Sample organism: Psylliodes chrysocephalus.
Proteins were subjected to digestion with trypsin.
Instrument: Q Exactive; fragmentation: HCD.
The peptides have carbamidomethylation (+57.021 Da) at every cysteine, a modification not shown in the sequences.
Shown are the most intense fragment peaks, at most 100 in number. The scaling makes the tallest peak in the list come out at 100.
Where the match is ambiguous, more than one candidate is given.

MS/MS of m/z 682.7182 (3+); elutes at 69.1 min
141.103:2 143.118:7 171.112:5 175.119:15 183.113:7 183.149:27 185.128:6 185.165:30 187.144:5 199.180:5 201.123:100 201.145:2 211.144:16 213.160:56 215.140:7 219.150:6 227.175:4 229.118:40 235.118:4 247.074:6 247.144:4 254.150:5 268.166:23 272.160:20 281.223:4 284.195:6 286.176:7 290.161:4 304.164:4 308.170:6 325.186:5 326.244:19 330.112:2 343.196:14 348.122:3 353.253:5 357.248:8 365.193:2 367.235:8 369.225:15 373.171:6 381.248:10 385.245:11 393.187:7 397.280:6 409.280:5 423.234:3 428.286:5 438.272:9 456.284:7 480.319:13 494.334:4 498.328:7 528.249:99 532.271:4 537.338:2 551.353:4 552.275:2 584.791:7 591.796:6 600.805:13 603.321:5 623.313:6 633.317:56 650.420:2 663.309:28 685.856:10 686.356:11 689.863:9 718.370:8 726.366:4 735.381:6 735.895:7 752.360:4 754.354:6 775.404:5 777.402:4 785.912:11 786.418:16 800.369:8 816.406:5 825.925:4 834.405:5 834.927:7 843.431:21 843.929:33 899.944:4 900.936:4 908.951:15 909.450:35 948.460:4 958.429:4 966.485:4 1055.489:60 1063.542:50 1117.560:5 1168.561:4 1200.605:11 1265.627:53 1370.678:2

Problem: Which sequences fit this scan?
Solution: VLIATLGIPLPSAHPEFDR
P(correct): 99%

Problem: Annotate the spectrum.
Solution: 175.119: y1 +R | 663.309: y5 | 800.369: y6 +H | 958.429: y8 +SA | 1055.489: y9 +P | 528.249: y9^2 | 584.791: y10^2 +L | 1265.627: y11 +P | 633.317: y11^2 | 689.863: y12^2 +I | 718.370: y13^2 +G | 213.160: b2 +VL | 326.244: b3 +I | 397.280: b4 +A | 498.328: b5 +T | 480.319: b5-H2O | 650.420: b7-H2O | 185.165: a2 | 254.150: int(TLG-H2O) | 268.166: int(GIP) | 272.160: int(TLG) | 284.195: int(LGI) | 286.176: int(IAT) | 343.196: int(ATLG) | 381.248: int(LGIP) | 385.245: int(TLGI) | 393.187: int(PSAH) | 603.321: int(PLPSAH)
Looks chimeric with: DLMDTVGIHPTIAEEFTR/3 at m/z 682.34, with 229.118: b2 | 423.234: y3 | 552.275: y4 | 752.360: y6 | 966.485: y8 | 1063.542: y9 | 1200.605: y10